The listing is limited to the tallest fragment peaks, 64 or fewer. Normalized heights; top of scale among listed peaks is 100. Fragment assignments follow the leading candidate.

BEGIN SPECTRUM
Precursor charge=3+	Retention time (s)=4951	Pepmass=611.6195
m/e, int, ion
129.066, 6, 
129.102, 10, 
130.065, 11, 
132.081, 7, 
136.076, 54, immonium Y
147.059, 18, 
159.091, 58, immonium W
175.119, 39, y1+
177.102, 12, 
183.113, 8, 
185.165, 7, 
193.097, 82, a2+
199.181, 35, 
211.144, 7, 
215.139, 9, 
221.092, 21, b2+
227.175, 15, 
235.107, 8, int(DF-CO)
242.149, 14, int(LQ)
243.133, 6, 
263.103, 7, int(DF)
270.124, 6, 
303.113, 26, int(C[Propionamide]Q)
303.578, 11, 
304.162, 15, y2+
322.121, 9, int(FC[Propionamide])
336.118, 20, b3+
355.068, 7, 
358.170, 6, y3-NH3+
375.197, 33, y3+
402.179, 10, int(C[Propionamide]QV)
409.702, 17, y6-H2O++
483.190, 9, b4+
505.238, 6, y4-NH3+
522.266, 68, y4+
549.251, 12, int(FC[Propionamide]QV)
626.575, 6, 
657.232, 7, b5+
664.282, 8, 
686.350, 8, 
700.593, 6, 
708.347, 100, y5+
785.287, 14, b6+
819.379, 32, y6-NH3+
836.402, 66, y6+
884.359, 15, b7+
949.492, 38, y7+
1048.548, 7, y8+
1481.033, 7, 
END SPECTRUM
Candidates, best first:
1. GYDFC[Propionamide]QVLQWFAER, firm, 99%
Formula: C85H117N21O23S | Calculated mass: 1831.8352 Da | Share of listed intensity explained: 79% | Cleavages seen: 12 of 13 | Protein: EH domain containing 4 (EHD4, E1BJV0) | Location: 170-183 | Species: Bos taurus | Order not shown by the fragments: G1-Y2

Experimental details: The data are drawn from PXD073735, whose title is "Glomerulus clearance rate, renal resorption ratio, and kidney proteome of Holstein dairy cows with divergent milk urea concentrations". Sample species: Bos taurus. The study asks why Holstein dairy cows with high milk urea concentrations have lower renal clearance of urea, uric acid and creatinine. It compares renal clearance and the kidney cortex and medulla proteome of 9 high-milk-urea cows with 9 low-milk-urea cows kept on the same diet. Sample conditions: strain: German Holstein; material: kidney cortex and medulla; medium: total mixed ration, 15% crude protein. The enzyme used for digestion was trypsin. Instrument = Q Exactive HF.